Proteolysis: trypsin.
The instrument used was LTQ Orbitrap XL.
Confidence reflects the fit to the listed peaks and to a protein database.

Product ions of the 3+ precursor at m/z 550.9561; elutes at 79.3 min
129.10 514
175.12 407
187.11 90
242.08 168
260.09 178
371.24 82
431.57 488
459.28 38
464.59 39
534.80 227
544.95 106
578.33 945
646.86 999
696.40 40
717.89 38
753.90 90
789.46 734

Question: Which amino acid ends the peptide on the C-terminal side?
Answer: Residue: arginine (R).

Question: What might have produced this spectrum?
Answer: GSDVHSLGRIEEPVR, 99%

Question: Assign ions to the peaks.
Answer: 175.12 = y(1), 242.08 = b(3)-H2O, 260.09 = b(3), 371.24 = y(3), 464.59 = y(12) 3+, 544.95 = p-H2O 3+, 578.33 = y(10) 2+, 646.86 = y(11) 2+, 696.40 = y(12) 2+